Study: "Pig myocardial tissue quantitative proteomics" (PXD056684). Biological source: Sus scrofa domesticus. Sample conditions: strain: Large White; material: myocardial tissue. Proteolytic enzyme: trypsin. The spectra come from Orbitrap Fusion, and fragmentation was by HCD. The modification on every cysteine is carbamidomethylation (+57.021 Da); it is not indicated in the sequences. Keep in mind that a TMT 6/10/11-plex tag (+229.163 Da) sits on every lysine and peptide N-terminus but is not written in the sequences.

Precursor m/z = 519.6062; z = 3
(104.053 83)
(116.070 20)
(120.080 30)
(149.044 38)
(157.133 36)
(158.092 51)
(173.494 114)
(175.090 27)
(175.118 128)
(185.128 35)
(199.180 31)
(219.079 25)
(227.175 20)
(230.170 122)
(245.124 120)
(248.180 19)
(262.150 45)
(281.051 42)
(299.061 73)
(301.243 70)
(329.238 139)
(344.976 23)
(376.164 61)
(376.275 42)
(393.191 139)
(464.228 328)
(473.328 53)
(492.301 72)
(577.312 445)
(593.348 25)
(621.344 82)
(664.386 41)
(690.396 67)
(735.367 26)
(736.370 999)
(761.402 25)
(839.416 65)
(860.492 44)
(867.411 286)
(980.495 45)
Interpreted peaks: 736.37 b4 | 577.31 y5 | 464.23 y4 | 867.41 b5 | 393.19 y3 | 329.24 b1 | 175.12 y1 | 230.17 whole tag | 245.12 y2-NH3 | 104.05 imm. M | 621.34 b3 | 492.30 b2 | 301.24 a1 | 690.40 y6 | 839.42 a5 | 376.16 y3-NH3 | 158.09 y1-NH3 | 980.50 b6 | 262.15 y2 | 157.13 internal-LA-CO | 185.13 internal-LA | 199.18 internal-IL-CO | 593.35 a3 | 219.08 internal-MS | 227.18 internal-IL
Putative IDs: {"VYEDMILAMSR": "99%"}
Modified residues: only the fixed ones | Formula: C65[13C]4H114N15[15N]O20S2 | Error: +1.7 ppm | Share of listed intensity explained: 85% | Backbone bonds with an ion: 10 of 10 | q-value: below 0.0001 | Stretches of unproven order: none